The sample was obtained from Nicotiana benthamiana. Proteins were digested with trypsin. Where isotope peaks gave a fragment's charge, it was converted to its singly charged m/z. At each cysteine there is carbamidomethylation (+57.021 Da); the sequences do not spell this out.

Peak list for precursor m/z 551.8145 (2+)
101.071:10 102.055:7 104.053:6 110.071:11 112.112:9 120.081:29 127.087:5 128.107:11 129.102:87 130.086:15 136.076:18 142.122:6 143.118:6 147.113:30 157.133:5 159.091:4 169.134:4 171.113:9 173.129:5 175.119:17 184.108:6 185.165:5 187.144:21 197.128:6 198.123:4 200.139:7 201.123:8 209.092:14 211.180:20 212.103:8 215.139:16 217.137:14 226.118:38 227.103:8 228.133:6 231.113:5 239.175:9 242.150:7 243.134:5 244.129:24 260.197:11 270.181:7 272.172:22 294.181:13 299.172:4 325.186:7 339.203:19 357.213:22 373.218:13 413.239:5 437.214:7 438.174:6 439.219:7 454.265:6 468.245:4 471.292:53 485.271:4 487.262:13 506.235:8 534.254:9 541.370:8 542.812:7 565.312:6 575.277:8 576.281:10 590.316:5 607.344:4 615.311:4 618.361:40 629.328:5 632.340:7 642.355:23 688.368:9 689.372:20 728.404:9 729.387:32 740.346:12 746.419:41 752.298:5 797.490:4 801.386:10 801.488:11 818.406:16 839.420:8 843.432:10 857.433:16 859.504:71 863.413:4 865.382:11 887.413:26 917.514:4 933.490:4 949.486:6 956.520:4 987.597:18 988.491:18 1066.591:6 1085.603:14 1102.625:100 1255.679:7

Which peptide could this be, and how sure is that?
DKLQFPNLK
Certainty: near certain
Not ruled out: n/a

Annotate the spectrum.
101.071,imm. Q
120.081,imm. F
129.102,y1-H2O
130.086,y1-NH3
147.113,y1
226.118,b2-H2O
227.103,b2-NH3
244.129,b2
260.197,y2
325.186,internal-PNL
339.203,b3-H2O
357.213,b3
454.265,y4-NH3
468.245,b4-NH3
471.292,y4
485.271,b4
542.812,p-H2O^2
615.311,b5-NH3
618.361,y5
632.340,b5
729.387,b6
746.419,y6
843.432,b7
859.504,y7
956.520,b8
987.597,y8
1102.625,p